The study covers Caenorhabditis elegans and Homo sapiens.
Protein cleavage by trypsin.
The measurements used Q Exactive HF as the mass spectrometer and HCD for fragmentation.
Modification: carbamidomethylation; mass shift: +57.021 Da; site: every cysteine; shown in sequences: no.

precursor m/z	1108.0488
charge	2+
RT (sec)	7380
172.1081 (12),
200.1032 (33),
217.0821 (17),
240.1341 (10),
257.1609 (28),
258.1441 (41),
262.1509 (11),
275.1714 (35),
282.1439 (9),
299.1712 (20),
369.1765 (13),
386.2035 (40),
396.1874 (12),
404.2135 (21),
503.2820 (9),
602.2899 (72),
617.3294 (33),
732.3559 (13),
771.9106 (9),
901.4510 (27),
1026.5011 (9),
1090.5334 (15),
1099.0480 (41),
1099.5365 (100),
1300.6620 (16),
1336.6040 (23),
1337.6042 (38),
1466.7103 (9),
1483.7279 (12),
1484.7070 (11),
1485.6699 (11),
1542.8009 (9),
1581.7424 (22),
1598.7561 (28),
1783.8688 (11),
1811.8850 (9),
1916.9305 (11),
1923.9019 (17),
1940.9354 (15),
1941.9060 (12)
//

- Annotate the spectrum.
  275.1714 [y2]; 404.2135 [y3]; 503.2820 [y4]; 617.3294 [y5]; 732.3559 [y6]; 1300.6620 [y11]; 1542.8009 [y13]; 771.9106 [y13++]; 901.4510 [y16++]; 1916.9305 [y17]; 200.1032 [b2]; 299.1712 [b3]; 1483.7279 [b14]; 1598.7561 [b15]; 1811.8850 [b17]; 1940.9354 [b18]; 257.1609 [y2-H2O]; 258.1441 [y2-NH3]; 386.2035 [y3-H2O]; 1783.8688 [y16-H2O]; 282.1439 [b3-NH3]; 396.1874 [b4-H2O]; 1466.7103 [b14-NH3]; 1581.7424 [b15-NH3]; 1923.9019 [b18-NH3]; 172.1081 [a2]; 1099.0480 [prec-H2O++]; 1099.5365 [prec-NH3++]

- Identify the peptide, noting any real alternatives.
  QAVDSGDEIGRELLDNVEQK
Estimated confidence: 0.99
Lower-ranked matches: none

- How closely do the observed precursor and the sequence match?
  Theory gives m/z 1108.0455; the error is then +3.0 ppm.

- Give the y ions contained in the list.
  y2, y3, y4, y5, y6, y11, y13, y16 and y17.